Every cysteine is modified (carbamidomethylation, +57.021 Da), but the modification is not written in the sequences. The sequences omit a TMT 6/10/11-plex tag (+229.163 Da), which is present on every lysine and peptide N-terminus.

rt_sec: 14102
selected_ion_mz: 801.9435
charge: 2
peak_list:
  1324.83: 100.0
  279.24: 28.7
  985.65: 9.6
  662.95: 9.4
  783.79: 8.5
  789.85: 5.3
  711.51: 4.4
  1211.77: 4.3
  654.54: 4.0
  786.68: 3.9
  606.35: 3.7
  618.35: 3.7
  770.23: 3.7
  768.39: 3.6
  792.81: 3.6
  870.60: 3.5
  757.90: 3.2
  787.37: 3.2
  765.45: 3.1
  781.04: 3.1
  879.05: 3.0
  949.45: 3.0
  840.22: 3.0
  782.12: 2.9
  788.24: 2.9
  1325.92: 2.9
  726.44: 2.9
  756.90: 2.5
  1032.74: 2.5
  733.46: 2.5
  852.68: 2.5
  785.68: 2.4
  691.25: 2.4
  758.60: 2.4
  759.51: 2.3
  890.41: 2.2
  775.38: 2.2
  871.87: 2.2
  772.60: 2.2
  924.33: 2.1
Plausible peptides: {"VLIVSEDPELPY": 0.90}
Elemental formula: C72[13C]4H120N13[15N]O23; Calculated monoisotopic mass: 1601.8755 Da; Bond coverage: 5 of 11; Protein's organism: Rattus norvegicus; Order not shown by the fragments: V1-V4, S5-E6, P8-E9, P11-Y12
Fragment annotation:
* 1324.83 = b10
* 279.24 = y2
* 985.65 = b7
* 1211.77 = b9
* 654.54 = b4
* 618.35 = y5
* 870.60 = b6
* 949.45 = y8
* 1325.92 = b10 13C
* 733.46 = y6
* 852.68 = b6-H2O

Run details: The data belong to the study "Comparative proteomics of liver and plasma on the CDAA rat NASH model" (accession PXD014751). Organism(s): Rattus norvegicus. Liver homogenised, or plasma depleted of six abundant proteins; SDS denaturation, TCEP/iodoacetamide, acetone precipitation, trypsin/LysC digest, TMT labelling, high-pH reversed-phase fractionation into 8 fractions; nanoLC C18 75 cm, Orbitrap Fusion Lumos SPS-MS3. Conditions of this sample: strain: Han Wistar (RjHan:WI); time: 12 weeks on diet; diet: CDAA and CSAA animals mixed in one TMT plex. Digestion protease: trypsin. Fragmentation: CID; instrument: Orbitrap Fusion Lumos. Low-resolution MS/MS; allow 0.5 m/z on fragment masses.